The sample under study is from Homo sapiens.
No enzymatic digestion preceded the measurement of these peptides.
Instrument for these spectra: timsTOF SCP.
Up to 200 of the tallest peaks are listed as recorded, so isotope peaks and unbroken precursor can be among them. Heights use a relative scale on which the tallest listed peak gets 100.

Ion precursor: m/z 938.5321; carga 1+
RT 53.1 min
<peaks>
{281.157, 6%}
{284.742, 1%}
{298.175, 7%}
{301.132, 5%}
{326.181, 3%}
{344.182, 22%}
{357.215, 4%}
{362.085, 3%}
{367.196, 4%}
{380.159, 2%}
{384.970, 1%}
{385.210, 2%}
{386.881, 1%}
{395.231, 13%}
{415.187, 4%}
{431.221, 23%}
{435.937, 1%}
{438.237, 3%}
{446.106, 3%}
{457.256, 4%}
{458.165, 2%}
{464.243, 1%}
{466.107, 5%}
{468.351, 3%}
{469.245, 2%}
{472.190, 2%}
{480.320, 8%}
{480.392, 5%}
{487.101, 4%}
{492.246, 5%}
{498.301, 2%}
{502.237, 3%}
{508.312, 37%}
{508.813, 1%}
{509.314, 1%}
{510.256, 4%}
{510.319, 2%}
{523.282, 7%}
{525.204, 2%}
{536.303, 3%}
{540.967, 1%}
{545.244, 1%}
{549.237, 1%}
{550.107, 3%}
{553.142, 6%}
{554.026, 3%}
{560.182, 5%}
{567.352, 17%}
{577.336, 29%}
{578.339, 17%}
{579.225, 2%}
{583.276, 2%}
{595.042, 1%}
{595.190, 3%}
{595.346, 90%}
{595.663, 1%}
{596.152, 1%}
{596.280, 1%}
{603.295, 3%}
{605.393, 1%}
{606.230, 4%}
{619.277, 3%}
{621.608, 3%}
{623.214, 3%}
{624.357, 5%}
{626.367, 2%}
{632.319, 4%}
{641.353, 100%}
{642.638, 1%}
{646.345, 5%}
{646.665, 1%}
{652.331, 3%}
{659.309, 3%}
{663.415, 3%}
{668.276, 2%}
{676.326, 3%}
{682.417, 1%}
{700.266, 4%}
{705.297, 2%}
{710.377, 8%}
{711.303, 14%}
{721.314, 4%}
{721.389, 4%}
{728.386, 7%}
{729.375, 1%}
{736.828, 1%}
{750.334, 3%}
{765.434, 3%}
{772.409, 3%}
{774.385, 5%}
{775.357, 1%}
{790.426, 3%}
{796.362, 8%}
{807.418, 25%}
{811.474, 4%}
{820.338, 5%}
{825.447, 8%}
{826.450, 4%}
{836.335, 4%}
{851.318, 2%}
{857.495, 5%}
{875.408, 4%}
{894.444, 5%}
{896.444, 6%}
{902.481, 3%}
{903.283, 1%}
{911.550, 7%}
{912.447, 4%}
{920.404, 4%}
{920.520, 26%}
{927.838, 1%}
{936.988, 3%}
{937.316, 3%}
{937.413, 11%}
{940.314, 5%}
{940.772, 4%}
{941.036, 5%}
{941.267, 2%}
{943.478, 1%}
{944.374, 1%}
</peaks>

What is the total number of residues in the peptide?
It contains 9 residues.

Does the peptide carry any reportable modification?
Negative.

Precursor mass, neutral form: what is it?
Result 937.525 Da; calc: (m/z − 1.00728) × 1.

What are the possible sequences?
1. LPSPISPDI, 99%

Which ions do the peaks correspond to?
641.35  y6
595.35  b6
508.31  b5
577.34  b6-H2O
920.52  p-H2O
807.42  b8
431.22  y4
344.18  y3
567.35  a6
578.34  b6-H2O isotope
395.23  b4
825.45  y8
480.32  a5
710.38  y7-H2O
298.18  b3
728.39  y7
826.45  y8 isotope
510.26  int PISPD
385.21  int SPIS
509.31  b5 isotope

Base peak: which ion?
The signal at m/z 641.353 corresponds to y6, namely the last 6 residues (PISPDI), charge 1+.

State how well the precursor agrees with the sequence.
Calculated m/z: 938.5193; error: +13.6 ppm.

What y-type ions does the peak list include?
y3, y4, y6, y7 and y8.

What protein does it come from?
SCY1-like protein 2 (SCYL2, Q6P3W7), residues 136 to 144.